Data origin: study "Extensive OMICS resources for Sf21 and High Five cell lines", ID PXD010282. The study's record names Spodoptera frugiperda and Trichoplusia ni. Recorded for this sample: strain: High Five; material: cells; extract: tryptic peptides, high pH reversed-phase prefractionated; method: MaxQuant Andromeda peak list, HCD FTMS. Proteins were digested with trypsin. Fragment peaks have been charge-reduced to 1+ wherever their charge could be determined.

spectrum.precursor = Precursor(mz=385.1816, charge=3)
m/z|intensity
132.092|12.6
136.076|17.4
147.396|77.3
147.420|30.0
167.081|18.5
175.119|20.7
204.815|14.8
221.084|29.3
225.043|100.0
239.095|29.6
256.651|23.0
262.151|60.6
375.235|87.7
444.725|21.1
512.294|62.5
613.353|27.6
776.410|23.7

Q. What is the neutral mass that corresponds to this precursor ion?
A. That works out to 1152.523 Da: (m/z − 1.00728) × 3.

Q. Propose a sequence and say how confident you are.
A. TM(ox)EYTHISR (prob. 99%)

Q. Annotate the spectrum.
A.
y3: 375.235
y4: 512.294
y2: 262.151
y6: 776.410
y4++: 256.651
y1: 175.119
immonium Y: 136.076

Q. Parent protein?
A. Kinesin-like protein KIF13A isoform X1 (LOC113501815, A0A7E5WDX4, Trichoplusia ni), residues 1617 to 1625.

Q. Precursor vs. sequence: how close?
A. The theoretical value, m/z 385.1817, yields a relative error of -0.3 ppm.

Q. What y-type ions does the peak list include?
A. y1, y2, y3, y4 and y6.